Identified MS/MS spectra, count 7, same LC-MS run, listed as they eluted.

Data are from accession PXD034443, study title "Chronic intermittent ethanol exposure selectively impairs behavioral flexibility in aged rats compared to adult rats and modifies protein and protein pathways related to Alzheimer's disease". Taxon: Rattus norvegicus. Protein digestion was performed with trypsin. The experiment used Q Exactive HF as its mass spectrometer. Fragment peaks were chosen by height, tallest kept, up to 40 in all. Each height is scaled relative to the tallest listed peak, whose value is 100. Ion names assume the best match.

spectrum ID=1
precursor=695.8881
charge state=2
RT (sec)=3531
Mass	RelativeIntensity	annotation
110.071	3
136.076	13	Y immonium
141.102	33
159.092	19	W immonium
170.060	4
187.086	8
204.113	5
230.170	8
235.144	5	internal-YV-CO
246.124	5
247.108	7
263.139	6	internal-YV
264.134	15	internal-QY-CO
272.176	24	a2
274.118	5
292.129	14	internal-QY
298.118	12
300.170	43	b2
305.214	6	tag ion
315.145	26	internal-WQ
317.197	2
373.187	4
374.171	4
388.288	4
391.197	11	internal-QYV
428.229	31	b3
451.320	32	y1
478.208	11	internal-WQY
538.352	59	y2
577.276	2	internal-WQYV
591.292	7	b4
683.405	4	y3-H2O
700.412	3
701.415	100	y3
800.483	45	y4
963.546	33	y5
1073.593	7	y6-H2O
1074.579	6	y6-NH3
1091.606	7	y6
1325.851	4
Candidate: IWQYVYSK[TMTpro] (99%)
Formula: C62[13C]7H100N12[15N]2O16; Share of listed intensity explained: 83%; Backbone bonds with an ion: 6 of 7; Precursor neutral mass: 1389.762 Da; Order not fixed by the main ion series: I1-W2

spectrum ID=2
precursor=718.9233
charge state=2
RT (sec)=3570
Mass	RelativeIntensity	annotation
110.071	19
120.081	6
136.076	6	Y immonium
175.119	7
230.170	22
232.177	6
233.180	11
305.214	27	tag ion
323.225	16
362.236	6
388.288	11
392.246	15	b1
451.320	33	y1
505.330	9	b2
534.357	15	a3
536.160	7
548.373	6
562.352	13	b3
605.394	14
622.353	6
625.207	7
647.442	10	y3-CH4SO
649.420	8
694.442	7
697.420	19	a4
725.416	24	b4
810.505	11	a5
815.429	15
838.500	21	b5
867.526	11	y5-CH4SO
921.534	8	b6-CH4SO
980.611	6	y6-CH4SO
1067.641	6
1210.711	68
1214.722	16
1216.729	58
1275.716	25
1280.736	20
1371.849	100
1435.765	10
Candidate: [TMTpro]-SLGYLM[Oxidation]K[TMTpro] selected as M+1 (90%)
Formula: C53[13C]14H112N10[15N]4O17S; Share of listed intensity explained: 32%; Backbone bonds with an ion: 6 of 6; Species: Rattus norvegicus; Precursor neutral mass: 1435.832 Da (M+1 peak); Order not fixed by the main ion series: none

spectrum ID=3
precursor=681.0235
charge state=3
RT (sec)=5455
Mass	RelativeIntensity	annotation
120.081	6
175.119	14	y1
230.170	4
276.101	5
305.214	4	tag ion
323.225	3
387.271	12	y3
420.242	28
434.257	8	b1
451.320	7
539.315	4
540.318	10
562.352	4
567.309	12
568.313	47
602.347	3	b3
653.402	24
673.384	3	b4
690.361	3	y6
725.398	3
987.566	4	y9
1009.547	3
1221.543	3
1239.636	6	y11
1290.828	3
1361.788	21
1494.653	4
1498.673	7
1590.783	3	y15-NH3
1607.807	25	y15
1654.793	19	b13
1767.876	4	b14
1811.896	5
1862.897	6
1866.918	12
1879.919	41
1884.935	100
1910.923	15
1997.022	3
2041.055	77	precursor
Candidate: [TMTpro]-EPAAETEALLGMDLVR with a sodium ion in place of a proton (+21.982 Da) (unlocalised) (90%)
Species: Rattus norvegicus; Precursor neutral mass: 2040.049 Da

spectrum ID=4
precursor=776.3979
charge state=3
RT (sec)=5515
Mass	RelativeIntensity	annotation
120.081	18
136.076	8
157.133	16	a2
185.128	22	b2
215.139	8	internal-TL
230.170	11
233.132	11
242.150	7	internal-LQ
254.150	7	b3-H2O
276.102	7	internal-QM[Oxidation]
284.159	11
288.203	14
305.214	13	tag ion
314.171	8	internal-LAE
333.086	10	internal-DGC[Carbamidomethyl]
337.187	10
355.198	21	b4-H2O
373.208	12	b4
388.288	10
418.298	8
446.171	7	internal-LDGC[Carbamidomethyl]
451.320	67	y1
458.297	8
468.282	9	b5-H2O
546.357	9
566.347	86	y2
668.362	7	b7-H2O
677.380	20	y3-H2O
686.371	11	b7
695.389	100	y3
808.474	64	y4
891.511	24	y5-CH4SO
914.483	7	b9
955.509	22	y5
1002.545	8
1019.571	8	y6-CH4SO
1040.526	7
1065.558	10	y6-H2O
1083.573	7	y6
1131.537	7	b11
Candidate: LASTLAELDGC[Carbamidomethyl]LQM[Oxidation]LEDK[TMTpro] (99%)
Formula: C92[13C]7H168N22[15N]2O35S2; Share of listed intensity explained: 81%; Backbone bonds with an ion: 11 of 17; Species: Rattus norvegicus; Precursor neutral mass: 2326.172 Da; Order not fixed by the main ion series: L1-A2, S3-T4, L5-E7, L8-D9, G10-C11

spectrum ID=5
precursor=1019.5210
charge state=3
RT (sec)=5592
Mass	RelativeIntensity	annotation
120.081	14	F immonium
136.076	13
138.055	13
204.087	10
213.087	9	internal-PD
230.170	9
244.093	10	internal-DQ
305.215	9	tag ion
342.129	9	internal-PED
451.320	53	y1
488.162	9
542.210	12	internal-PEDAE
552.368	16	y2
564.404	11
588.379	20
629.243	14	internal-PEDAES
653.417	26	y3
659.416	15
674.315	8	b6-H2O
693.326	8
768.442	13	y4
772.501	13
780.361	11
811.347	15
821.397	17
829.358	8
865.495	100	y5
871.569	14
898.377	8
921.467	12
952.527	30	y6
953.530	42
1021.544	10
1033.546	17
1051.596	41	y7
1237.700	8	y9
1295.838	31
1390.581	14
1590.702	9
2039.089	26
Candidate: FTDQSLSPEDAESLSVLSVVSPDTTK[TMTpro] (90%)
Formula: C126[13C]7H215N29[15N]2O50; Share of listed intensity explained: 51%; Backbone bonds with an ion: 8 of 25; Precursor neutral mass: 3055.541 Da; Order not fixed by the main ion series: F1-L17, S18-V19

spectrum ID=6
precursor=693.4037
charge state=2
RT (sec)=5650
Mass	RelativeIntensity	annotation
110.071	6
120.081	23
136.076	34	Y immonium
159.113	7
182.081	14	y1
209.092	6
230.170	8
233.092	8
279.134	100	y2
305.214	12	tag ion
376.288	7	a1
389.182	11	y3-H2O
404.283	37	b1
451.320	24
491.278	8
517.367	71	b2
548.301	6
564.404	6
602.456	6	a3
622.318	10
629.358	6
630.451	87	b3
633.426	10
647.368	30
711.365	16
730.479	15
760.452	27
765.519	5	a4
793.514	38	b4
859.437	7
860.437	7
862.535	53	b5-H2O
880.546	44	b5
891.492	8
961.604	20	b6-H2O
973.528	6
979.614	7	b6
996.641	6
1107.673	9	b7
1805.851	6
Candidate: [TMTpro]-VLIYSVQPY (99%)
Formula: C61[13C]7H105N11[15N]2O17; Share of listed intensity explained: 69%; Backbone bonds with an ion: 8 of 8; Precursor neutral mass: 1384.793 Da; Order not fixed by the main ion series: none

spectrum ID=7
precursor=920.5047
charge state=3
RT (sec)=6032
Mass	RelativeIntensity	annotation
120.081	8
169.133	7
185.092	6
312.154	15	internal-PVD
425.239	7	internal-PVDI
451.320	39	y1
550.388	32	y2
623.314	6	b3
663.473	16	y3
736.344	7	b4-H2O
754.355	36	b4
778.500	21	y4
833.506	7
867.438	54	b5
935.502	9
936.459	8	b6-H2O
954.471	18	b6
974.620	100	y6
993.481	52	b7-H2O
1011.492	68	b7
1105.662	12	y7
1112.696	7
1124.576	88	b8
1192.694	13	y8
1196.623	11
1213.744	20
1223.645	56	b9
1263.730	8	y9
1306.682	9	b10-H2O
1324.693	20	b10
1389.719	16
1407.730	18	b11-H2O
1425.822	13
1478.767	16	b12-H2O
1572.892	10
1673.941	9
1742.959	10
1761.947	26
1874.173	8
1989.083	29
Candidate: [TMTpro]-C[Carbamidomethyl]ASMISGLVTTAASMPVDIVK[TMTpro] (99%)
Formula: C107[13C]14H209N25[15N]4O36S3; Share of listed intensity explained: 79%; Backbone bonds with an ion: 16 of 20; Species: Rattus norvegicus; Precursor neutral mass: 2758.492 Da; Order not fixed by the main ion series: C1-S3, T11-A12, P16-V17